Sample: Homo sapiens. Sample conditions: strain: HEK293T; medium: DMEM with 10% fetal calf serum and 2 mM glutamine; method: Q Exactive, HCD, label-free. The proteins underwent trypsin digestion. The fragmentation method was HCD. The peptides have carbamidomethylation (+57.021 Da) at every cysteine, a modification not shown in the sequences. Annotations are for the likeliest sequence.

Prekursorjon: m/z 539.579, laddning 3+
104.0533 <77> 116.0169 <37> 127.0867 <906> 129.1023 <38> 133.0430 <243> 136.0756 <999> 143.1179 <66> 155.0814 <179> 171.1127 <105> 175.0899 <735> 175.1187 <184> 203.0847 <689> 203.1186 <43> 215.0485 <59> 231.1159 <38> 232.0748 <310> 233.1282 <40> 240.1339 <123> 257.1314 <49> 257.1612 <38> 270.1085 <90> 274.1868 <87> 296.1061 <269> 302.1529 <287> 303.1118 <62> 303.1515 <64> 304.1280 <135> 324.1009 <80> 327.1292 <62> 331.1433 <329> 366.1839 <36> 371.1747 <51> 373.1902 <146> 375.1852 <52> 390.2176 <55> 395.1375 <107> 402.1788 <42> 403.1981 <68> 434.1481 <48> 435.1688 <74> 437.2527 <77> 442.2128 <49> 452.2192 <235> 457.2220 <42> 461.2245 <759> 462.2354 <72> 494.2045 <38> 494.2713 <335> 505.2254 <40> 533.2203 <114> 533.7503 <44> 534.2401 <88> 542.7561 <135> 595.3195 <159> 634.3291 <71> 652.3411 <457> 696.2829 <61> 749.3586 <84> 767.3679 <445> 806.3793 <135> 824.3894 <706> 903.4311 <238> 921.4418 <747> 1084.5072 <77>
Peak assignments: 175.1187 = y1 +R, 274.1868 = y2 +V, 437.2527 = y3 +Y, 494.2713 = y4 +G, 595.3195 = y5 +T, 652.3411 = y6 +G, 767.3679 = y7 +N[+0.9840], 824.3894 = y8 +G, 921.4418 = y9 +P, 461.2245 = y9++, 1084.5072 = y10 +Y, 542.7561 = y10++, 203.0847 = b2 +AM, 302.1529 = b3 +V, 373.1902 = b4 +A, 533.2203 = b5 +C, 696.2829 = b6 +Y, 257.1612 = y2-NH3, 634.3291 = y6-H2O, 749.3586 = y7-H2O, 375.1852 = y7-H2O++, 806.3793 = y8-H2O, 903.4311 = y9-H2O, 452.2192 = y9-H2O++, 533.7503 = y10-H2O++, 534.2401 = y10-NH3++, 175.0899 = a2, 505.2254 = a5, 127.0867 = internal PG-CO, 143.1179 = internal VA-CO, 155.0814 = internal PG, 171.1127 = internal VA, 231.1159 = internal MV, 232.0748 = internal AC, 270.1085 = internal PGN[+0.9840], 296.1061 = internal CY-CO, 324.1009 = internal CY, 327.1292 = internal PGN[+0.9840]G, 331.1433 = internal VAC, 395.1375 = internal ACY, 494.2045 = internal VACY, 104.0533 = imm M, 133.0430 = imm C(cam), 136.0756 = imm Y
ID: AMVACYPGN[+0.9840]GTGYVR
Estimated confidence: almost certain
Calculated mass: 1615.7123 Da | Explained intensity: 90% | Cleavages seen: 13 of 14 | Observed mass: 1615.715 Da | Order not shown by the fragments: A1-M2